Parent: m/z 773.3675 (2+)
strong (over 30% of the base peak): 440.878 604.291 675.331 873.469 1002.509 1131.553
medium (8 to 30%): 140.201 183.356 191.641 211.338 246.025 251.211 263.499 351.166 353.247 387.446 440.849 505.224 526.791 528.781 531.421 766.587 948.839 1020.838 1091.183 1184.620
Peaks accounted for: 505.224 = y5+ | 604.291 = y6+ +V | 675.331 = y7+ +A | 873.469 = y9+ +VV | 1002.509 = y10+ +E | 1131.553 = y11+ +E
Putative peptide: EGEVEEVVAVDGGEK
Estimated probability: 0.90
Molecular formula: C64H104N16O28
Mass error: -0.1 ppm
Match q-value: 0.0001
Observed mass: 1544.720 Da

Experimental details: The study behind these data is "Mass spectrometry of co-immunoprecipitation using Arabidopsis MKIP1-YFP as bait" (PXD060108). The sample was prepared from Arabidopsis thaliana. Soluble leaf proteins immunoprecipitated with anti-YFP µMACS beads; TCA precipitation, microwave trypsin digestion, optional Phoenix cleanup; nanoAcquity C18 90-min gradient, Q Exactive DDA top12 HCD; MaxQuant. Recorded for this sample: strain: Col-0; extract: anti-YFP co-immunoprecipitate. The proteins underwent trypsin digestion. Mass spectrometer used: Q Exactive. Peaks come from MaxQuant's processed lists, in which most multiply charged fragments are given as 1+.